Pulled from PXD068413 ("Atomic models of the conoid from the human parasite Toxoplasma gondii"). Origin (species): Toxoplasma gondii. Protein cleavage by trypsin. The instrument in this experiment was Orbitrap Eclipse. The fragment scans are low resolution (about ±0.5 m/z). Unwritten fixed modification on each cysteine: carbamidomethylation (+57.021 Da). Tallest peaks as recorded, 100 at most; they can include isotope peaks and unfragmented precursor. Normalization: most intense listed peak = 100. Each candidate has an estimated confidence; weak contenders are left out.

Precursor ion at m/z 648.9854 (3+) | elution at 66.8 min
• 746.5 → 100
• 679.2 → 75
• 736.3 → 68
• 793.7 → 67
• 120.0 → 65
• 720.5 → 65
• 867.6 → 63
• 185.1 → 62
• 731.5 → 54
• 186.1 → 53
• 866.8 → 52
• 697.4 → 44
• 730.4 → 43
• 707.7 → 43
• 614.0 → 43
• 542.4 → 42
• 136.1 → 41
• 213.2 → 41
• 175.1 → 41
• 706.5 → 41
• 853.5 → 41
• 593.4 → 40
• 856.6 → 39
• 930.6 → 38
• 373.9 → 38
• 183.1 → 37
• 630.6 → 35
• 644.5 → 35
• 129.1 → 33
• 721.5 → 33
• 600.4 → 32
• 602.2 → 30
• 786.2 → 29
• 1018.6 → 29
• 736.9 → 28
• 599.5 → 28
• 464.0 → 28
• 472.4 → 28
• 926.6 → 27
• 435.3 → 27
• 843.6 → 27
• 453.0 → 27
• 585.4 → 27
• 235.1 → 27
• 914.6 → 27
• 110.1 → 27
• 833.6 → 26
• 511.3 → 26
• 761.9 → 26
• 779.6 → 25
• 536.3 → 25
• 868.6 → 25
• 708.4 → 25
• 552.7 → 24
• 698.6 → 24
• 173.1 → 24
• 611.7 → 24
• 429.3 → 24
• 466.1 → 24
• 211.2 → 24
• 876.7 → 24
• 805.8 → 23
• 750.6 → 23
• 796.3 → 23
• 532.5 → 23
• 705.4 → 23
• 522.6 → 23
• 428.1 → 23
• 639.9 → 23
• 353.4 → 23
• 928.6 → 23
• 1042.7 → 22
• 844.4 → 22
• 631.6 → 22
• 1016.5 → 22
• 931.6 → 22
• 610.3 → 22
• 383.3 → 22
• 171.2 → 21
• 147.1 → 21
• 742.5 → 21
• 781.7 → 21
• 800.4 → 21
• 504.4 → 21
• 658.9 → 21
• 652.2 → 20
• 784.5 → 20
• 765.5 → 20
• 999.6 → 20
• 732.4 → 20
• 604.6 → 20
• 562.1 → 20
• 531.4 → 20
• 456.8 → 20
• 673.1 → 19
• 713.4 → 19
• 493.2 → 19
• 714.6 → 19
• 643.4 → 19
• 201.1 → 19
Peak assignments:
y1 +R 175.1
y5 593.4
y6 +H 730.4
y7 +I 843.6
y8 +A 914.6
y9 +Q 1042.7
y10++ +C 602.2
y11++ +G 630.6
y12++ +P 679.2
y13++ +G 707.7
y14++ +G 736.3
y15++ +D 793.7
y16++ +F 866.8
b2 +VL 213.2
b5 +FDG 532.5
y6-NH3 713.4
a2 185.1
y4-H2O or a5 504.4
imm. H 110.1
imm. F 120.0
Candidate: VLFDGGPGCQAIHAAEFR
Estimated confidence: 99%
Also possible: none close
Chemical formula: C86H129N25O25S
Matched intensity: 27%
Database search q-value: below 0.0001
Organism: Toxoplasma gondii
Measured neutral mass: 1943.934 Da
Stretches of unproven order: V1-L2, A14-F17